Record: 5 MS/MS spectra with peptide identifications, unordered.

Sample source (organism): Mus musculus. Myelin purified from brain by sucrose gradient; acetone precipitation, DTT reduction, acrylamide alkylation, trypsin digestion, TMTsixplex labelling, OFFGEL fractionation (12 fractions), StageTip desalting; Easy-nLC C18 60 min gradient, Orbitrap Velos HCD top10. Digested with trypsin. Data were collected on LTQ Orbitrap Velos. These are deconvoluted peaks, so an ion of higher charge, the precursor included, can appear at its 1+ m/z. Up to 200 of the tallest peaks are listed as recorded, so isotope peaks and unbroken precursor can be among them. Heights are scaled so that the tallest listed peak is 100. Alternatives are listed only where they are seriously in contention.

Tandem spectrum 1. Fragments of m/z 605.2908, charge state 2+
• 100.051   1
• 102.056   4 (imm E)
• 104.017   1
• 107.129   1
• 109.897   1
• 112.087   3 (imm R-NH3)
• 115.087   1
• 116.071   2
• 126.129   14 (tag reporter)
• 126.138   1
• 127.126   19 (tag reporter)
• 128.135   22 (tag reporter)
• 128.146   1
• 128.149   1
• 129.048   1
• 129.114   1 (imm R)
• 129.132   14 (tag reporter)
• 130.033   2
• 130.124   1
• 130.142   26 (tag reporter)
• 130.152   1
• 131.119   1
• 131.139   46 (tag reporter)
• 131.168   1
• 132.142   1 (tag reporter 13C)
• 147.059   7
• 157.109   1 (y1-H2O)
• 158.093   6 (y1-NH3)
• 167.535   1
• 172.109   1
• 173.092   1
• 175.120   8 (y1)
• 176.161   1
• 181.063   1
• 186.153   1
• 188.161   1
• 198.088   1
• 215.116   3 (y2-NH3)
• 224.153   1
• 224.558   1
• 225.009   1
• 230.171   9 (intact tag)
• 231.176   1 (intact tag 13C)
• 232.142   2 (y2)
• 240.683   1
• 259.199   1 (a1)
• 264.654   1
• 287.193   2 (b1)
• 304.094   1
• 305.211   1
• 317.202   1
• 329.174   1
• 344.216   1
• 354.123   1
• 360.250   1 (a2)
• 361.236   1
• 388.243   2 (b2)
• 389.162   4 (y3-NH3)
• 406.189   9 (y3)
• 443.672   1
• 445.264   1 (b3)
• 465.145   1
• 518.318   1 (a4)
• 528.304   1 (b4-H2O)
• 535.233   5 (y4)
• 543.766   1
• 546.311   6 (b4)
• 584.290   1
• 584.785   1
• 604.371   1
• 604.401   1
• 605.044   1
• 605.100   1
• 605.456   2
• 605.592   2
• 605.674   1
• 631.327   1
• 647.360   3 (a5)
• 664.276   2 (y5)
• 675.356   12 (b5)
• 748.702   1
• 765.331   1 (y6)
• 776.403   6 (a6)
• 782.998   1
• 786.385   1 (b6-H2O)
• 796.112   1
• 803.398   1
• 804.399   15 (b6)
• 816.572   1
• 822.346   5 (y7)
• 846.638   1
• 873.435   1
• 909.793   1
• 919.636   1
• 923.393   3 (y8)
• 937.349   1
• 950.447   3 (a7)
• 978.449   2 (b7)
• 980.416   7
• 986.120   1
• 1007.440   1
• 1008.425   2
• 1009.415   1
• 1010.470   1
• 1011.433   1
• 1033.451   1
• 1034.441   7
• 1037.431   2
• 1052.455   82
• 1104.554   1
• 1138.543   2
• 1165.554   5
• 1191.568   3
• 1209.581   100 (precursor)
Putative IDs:
1. [TMT6plex]-GTGTEEC[Propionamide]GR | 99%

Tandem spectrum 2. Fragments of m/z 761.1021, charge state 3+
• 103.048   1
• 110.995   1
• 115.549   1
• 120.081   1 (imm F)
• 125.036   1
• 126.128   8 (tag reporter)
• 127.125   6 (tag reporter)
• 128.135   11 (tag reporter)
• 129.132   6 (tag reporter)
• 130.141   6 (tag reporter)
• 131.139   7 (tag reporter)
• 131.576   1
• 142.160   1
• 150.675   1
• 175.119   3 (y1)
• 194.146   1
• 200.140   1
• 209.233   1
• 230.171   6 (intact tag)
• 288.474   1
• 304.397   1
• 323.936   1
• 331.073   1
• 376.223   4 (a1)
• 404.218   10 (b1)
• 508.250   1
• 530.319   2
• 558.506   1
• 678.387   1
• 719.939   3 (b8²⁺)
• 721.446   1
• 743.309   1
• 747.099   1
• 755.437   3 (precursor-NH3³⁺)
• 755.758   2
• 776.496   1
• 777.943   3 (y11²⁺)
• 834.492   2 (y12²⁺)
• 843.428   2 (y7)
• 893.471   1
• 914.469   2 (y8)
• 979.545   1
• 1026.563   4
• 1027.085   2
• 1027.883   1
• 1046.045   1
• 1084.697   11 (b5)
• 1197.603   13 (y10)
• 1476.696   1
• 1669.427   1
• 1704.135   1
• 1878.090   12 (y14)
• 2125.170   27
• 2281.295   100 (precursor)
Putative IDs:
1. [TMT6plex]-C[Propionamide]PLLK[TMT6plex]PWALTFSYGR | 99%

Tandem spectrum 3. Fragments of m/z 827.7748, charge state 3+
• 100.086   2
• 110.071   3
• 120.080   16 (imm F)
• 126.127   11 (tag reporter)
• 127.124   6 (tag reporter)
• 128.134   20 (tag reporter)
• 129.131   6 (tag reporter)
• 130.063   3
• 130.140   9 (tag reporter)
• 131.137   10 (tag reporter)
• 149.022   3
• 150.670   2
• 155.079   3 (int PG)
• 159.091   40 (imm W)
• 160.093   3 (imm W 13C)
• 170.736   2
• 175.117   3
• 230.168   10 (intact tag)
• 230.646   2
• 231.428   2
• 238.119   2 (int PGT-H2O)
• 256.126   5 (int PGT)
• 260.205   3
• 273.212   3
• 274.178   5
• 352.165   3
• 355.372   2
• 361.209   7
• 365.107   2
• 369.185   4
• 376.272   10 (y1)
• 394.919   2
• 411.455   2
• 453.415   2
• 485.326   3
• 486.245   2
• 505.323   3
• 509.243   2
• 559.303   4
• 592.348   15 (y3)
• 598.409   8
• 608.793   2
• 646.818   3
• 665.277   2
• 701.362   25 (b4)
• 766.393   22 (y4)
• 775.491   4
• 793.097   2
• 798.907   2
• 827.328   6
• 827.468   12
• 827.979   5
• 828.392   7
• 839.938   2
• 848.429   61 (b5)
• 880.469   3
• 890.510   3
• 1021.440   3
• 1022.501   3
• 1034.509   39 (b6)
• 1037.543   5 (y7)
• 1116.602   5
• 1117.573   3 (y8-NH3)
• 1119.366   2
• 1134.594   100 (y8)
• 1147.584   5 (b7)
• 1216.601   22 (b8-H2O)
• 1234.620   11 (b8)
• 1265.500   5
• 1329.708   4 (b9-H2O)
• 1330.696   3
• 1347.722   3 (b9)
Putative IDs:
1. [TMT6plex]-DIQDFWISLPGTLC[Propionamide]SEK[TMT6plex] | 99%

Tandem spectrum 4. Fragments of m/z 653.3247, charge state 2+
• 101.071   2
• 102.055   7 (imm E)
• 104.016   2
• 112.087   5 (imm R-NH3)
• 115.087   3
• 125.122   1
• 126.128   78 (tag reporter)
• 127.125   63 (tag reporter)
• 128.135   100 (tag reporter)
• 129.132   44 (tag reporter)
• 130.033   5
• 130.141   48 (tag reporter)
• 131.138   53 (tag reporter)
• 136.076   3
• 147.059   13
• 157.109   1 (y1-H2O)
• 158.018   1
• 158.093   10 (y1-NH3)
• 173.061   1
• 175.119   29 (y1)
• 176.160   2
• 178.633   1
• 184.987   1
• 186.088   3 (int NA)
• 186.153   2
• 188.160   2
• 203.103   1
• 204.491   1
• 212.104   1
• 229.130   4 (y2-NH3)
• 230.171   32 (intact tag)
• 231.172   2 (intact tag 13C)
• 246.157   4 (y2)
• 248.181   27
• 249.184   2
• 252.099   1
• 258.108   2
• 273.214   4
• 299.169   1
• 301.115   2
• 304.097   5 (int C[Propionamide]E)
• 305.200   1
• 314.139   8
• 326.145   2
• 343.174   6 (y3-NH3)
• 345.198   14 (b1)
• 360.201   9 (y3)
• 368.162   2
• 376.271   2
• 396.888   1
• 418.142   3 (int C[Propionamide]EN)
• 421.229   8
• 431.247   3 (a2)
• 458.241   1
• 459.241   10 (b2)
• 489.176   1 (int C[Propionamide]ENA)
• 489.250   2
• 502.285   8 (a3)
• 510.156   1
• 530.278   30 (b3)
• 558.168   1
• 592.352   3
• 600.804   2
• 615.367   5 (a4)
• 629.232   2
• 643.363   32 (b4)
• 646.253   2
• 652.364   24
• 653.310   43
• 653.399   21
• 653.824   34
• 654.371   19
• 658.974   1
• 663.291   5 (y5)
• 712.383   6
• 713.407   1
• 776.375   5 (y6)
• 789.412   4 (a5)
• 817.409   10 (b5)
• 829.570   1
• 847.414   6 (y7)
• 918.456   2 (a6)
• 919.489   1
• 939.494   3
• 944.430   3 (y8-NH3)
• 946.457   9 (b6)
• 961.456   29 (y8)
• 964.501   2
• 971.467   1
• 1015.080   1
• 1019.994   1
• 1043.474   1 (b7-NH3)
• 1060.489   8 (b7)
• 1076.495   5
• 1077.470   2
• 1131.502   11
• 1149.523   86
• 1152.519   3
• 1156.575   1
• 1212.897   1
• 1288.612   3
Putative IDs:
1. [TMT6plex]-DNALC[Propionamide]ENAR | 99%

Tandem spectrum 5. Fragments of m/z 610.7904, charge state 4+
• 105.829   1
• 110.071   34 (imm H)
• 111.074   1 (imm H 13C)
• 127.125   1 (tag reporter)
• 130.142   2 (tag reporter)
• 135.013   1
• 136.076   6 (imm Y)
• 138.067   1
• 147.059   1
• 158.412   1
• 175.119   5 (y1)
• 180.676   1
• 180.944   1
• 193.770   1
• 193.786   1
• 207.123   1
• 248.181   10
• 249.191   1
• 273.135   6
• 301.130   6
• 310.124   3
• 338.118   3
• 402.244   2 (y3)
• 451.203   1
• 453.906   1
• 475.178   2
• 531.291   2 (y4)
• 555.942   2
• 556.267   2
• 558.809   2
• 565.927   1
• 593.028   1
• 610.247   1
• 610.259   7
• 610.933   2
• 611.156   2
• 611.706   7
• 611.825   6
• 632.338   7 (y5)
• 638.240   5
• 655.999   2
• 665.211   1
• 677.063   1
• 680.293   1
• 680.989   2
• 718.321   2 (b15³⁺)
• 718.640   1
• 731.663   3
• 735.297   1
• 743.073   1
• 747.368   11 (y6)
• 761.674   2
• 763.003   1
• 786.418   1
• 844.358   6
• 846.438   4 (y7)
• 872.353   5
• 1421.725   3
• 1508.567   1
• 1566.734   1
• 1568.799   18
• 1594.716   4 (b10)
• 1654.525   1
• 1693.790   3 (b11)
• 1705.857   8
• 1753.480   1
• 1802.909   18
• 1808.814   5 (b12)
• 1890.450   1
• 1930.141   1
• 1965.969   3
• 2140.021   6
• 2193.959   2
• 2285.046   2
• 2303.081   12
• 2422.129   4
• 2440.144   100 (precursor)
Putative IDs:
1. [TMT6plex]-HYC[Propionamide]YPHFTC[Propionamide]AVDTENIR | 90%